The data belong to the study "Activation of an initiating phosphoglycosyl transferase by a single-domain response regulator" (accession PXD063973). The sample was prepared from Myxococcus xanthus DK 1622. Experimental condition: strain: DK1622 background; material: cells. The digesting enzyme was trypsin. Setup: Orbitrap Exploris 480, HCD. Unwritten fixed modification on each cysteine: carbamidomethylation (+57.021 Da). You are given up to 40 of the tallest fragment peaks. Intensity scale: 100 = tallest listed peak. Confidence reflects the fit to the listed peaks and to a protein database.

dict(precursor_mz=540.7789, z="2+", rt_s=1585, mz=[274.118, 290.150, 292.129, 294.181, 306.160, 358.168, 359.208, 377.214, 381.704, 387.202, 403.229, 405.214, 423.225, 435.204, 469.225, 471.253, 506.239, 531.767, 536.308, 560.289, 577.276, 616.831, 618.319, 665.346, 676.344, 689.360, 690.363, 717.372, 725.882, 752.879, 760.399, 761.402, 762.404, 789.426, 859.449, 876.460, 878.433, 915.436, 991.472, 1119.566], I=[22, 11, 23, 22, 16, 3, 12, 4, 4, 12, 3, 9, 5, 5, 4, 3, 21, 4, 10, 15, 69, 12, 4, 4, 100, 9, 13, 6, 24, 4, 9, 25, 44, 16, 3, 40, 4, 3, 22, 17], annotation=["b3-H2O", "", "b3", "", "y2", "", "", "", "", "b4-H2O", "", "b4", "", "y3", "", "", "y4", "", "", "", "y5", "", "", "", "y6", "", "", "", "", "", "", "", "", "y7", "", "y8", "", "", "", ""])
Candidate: GFSIVAAEMR
Conf.: strong
Competing matches: GFSLVAAEMR, very weak
Mass alone cannot separate the I and L versions.
Mods: none
Mass error: -0.1 ppm
Matched intensity: 53%
Bond coverage: 7 of 9
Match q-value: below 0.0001
Residues the ladder does not order: G1-F2, M9-R10
Likely co-fragmented peptide: VAAFLKNDPELEFK, charge 3, m/z 540.96; its peaks: y2 294.181, y3 423.225, y4 536.308, y5 665.346, y6 762.404, y8 991.472, y9 1119.566